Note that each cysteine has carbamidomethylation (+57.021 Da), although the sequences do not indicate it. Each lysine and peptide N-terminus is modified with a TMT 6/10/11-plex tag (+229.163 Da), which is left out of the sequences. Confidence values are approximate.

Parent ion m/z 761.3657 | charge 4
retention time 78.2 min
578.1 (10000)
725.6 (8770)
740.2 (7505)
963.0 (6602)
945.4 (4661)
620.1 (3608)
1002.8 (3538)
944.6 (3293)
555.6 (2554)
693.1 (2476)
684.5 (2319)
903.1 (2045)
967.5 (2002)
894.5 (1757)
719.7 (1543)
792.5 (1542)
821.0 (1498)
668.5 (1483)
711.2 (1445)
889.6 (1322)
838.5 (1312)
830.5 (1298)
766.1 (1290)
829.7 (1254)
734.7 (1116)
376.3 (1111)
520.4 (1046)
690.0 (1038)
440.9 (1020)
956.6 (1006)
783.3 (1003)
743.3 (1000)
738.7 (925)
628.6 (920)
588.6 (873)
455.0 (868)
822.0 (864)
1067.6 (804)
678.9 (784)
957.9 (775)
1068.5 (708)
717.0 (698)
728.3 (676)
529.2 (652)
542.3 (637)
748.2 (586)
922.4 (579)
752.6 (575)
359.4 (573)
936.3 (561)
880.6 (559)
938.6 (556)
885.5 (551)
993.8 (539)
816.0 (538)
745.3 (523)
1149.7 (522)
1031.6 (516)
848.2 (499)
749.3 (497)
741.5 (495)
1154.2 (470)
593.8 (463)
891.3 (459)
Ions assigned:
y1: 376.3
b5^2: 455.0
b6^2: 520.4
y7^2: 555.6
b7^2: 578.1
y8^2: 620.1
b8^2: 628.6
y3: 668.5
y9^2: 684.5
b9^2: 693.1
b4: 745.3
y10^2: 766.1
y4: 783.3
b17^3: 792.5
y11-H2O^2: 821.0
b11^2: 838.5
b12^2: 903.1
y13^2: 945.4
b13^2: 967.5
y14^2 or b14^2: 1002.8
y16^2: 1149.7
Peptide call: RAQCYMDTEQYEEAVRDYEK - 0.99
Modified residues: only the fixed ones | Precursor error: +2.4 ppm | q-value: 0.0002 | Species: Homo sapiens | Observed mass: 3041.434 Da | Order not shown by the fragments: R1-C4, A14-R16, Y18-E19

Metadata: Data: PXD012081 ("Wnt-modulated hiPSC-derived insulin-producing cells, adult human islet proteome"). Biological source: Homo sapiens. The protease here was trypsin. Spectra were acquired by CID fragmentation; the instrument was Orbitrap Fusion. Fragment tolerance: 0.5 m/z.